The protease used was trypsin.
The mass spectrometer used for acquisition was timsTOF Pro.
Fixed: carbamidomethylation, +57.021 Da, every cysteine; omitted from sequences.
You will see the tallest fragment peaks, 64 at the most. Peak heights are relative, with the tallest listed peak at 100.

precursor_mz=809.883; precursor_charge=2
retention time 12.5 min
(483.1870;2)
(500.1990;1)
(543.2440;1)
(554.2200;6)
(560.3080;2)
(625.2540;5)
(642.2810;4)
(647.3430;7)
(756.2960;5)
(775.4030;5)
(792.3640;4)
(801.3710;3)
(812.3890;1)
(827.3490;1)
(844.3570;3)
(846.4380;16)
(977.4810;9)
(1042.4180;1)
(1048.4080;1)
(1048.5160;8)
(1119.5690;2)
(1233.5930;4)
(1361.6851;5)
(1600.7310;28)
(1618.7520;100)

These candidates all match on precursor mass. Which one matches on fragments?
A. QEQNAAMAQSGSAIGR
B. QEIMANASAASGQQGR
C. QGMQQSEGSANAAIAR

A = QEQNAAMAQSGSAIGR.

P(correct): 99%
Explained peaks: 1618.7520 [prec], 846.4380 [y9], 977.4810 [y10], 1048.5160 [y11], 647.3430 [y7], 554.2200 [b5-NH3], 775.4030 [y8], 756.2960 [b7-NH3], 625.2540 [b6-NH3], 1233.5930 [y13], 642.2810 [b6], 844.3570 [b8], 801.3710 [prec-NH3^2], 560.3080 [y6], 1042.4180 [b10-NH3]